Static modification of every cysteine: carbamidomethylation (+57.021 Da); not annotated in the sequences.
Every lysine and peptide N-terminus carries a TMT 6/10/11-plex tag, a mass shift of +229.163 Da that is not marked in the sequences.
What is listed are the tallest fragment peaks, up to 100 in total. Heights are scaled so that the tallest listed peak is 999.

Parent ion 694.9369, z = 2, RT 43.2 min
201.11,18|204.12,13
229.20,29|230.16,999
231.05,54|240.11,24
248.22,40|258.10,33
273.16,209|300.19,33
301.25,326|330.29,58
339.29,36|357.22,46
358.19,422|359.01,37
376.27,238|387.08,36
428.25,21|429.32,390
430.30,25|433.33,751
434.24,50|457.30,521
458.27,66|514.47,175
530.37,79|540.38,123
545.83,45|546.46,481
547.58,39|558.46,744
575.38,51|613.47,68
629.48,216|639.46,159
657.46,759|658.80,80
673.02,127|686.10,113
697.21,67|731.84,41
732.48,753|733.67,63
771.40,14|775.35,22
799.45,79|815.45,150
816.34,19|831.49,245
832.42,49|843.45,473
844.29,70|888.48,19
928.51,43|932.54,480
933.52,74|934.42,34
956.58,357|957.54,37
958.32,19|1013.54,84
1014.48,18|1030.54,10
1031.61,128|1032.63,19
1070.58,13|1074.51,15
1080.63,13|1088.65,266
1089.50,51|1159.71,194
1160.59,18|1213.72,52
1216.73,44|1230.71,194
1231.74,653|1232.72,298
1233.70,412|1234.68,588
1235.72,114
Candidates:
#1 AGVTVWLGK - 99%
Modified residues: only the fixed ones; Chemical formula: C60[13C]8H111N13[15N]2O15; Mass error: -0.0 ppm; Matched intensity: 64%; Precursor neutral mass: 1387.859 Da
Assigned peaks: y1 376.27, y2 433.33, y3 546.46, y4 732.48, y5 831.49, y6 932.54, y7 1031.61, y8 1088.65, b1 301.25, b2 358.19, b3 457.30, b4 558.46, b5 657.46, b6 843.45, b7 956.58, b8 1013.54, b4-H2O 540.38, b5-H2O 639.46, a1 273.16, a2 330.29, a3 429.32, a4 530.37, a5 629.48, precursor-H2O²⁺ 686.10, b2 iso1 359.01, y2 iso1 434.24, b3 iso1 458.27, y3 iso1 547.58, y4 iso1 733.67, y5 iso1 832.42, b6 iso1 844.29, y6 iso1 933.52, b7 iso1 957.54, b8 iso1 1014.48, y7 iso1 1032.63, y8 iso1 1089.50

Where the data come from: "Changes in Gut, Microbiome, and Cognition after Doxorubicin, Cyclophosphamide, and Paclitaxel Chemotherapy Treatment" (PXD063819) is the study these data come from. Sample source (organism): Mus musculus. The enzyme used for digestion was trypsin. Analysis was carried out on Orbitrap Eclipse. Fragment masses are of low resolution, good to about 0.5 m/z.